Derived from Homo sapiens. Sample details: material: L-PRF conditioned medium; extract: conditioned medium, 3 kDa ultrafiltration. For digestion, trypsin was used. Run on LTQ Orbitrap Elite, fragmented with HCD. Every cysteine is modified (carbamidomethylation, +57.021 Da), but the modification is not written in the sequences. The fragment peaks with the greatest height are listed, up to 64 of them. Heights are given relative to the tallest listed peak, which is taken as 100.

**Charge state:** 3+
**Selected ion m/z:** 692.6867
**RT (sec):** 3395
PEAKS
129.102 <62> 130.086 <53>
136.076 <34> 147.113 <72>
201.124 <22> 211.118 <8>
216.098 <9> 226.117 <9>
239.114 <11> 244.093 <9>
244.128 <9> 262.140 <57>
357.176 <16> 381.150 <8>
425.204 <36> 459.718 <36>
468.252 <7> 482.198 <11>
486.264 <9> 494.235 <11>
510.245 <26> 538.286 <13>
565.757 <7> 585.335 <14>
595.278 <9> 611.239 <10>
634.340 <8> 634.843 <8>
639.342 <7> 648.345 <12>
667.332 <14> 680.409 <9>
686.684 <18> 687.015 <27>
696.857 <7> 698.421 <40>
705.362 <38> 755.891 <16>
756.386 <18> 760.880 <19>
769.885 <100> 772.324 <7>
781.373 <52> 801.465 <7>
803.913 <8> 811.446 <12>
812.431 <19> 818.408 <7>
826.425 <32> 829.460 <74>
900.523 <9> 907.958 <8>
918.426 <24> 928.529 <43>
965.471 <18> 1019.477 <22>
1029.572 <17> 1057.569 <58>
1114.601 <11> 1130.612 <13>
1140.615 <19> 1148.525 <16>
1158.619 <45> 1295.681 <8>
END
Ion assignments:
mz,ion
147.113,y(1) +K
262.140,y(2) +D
425.204,y(3) +Y
538.286,y(4) +I
667.332,y(5) +E
781.373,y(6) +N
918.426,y(7) +H
459.718,y(7)++
1019.477,y(8) +T
510.245,y(8)++
1148.525,y(9) +E
486.264,b(4)
585.335,b(5) +V
698.421,b(6) +L
829.460,b(7) +M
928.529,b(8) +V
1057.569,b(9) +E
1158.619,b(10) +T
1295.681,b(11) +H
648.345,b(11)++
705.362,b(12)++ +N
769.885,b(13)++ +E
826.425,b(14)++ +I
907.958,b(15)++ +Y
965.471,b(16)++ +D
129.102,y(1)-H2O
130.086,y(1)-NH3
244.128,y(2)-H2O
565.757,y(9)-H2O++
468.252,b(4)-H2O
680.409,b(6)-H2O
811.446,b(7)-H2O
812.431,b(7)-NH3
1140.615,b(10)-H2O
639.342,b(11)-H2O++
696.857,b(12)-NH3++
760.880,b(13)-H2O++
201.124,a(2)
801.465,a(7)
1029.572,a(9)
686.684,precursor-H2O+++
687.015,precursor-NH3+++
211.118,TH-CO internal
216.098,NE-CO internal
239.114,TH internal
244.093,NE internal
357.176,NEI internal
381.150,HNE internal
482.198,ETHN internal
494.235,HNEI internal
136.076,immonium Y
Candidate: EVTRVLMVETHNEIYDK
Confidence: 99%
Calculated mass: 2075.0357 Da | Precursor error: +1.2 ppm | Share of listed intensity explained: 91% | Bonds covered: 13 of 16 | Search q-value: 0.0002 | From protein: Transforming growth factor beta-1 proprotein (TGFB1, P01137) | Location: 107-123 | Precursor neutral mass: 2075.038 Da